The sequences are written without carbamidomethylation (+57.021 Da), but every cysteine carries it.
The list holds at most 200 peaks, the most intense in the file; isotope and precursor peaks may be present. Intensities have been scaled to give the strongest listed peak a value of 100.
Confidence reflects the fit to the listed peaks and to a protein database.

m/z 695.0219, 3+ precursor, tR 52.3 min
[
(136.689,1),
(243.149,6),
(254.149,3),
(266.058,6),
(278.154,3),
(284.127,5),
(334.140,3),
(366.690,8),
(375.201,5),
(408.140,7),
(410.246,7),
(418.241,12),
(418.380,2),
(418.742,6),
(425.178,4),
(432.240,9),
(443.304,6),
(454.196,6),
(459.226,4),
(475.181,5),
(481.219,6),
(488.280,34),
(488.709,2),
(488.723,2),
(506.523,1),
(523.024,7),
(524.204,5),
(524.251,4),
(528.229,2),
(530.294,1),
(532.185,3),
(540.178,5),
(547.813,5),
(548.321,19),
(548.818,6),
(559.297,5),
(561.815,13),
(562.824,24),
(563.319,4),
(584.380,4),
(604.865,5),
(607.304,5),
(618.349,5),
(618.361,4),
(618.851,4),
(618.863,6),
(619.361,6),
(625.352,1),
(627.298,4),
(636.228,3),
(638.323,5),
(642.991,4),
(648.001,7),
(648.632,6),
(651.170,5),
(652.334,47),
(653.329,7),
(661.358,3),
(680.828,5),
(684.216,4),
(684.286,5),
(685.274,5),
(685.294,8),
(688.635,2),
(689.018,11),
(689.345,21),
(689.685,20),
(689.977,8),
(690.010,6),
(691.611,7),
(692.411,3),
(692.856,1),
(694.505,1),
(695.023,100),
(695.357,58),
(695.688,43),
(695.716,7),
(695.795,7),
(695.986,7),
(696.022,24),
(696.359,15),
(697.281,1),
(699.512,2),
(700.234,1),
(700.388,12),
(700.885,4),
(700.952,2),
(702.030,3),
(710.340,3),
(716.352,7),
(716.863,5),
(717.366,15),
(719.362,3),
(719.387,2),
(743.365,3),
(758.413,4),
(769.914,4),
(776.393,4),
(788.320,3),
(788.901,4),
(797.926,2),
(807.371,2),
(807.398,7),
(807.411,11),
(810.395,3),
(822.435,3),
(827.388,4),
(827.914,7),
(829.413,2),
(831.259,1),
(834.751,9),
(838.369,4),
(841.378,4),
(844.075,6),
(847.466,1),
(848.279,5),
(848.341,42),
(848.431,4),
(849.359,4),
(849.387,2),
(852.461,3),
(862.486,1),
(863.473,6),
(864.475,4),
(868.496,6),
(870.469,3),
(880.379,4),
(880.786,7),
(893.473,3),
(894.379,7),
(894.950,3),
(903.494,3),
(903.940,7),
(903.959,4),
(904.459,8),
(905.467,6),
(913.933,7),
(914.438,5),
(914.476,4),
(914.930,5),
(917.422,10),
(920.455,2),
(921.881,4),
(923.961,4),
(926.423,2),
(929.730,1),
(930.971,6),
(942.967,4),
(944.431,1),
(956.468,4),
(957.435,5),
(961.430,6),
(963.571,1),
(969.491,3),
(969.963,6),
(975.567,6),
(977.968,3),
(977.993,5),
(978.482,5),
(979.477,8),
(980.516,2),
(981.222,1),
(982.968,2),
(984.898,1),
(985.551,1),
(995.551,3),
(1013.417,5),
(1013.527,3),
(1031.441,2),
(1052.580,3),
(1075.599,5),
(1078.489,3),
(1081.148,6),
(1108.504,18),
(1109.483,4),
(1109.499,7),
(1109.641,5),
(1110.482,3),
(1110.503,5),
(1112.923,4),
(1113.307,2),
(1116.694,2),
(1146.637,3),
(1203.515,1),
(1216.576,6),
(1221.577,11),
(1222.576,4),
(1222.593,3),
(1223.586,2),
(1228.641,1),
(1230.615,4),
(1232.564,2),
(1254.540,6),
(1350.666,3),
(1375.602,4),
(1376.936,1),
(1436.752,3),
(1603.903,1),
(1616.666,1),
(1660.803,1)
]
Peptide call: KKEEHPILFLYYEDMK
Reliability: secure
Mods: none
Monoisotopic mass: 2082.0496 Da
Precursor mass error: -2.7 ppm
Matched intensity: 42%
Backbone bonds with an ion: 10 of 15
From protein: Sulfotransferase 1B1 (SULT1B1, O43704)
Protein positions: 183-198
Protein's organism: Homo sapiens
Neutral mass: 2082.044 Da
Explained peaks: y2 278.154 | y5 685.294 | y6 848.341 | y7 961.430 | y7++ 481.219 | y8 1108.504 | y9 1221.577 | y11++ 716.352 | y14++ 913.933 | y15++ 977.993 | b5 652.334 | b6++ 375.201 | b7 862.486 | b8 975.567 | b8++ 488.280 | b9++ 561.815 | b10++ 618.361 | y5-H2O++ 334.140 | y12-NH3++ 776.393 | b6-NH3++ 366.690 | b14-NH3++ 894.950 | precursor-H2O+++ 689.018 | precursor-NH3+++ 689.345 | precursor+++ 695.023 | int. YED 408.140 | int. PILFL 584.380 | b10++ isotope 618.863 | b10++ 2nd isotope 619.361 | precursor-NH3+++ isotope 689.685 | precursor+++ isotope 695.357 | precursor+++ 2nd isotope 695.688 | y14++ isotope 914.438 | y8 isotope 1109.499 | y8 2nd isotope 1110.503 | y9 isotope 1222.576 | y9 2nd isotope 1223.586

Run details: The sample material stems from Homo sapiens. The sample: material: esophagogastric junction tissue. Protease: trypsin. Tandem mass spectra were obtained on autoflex.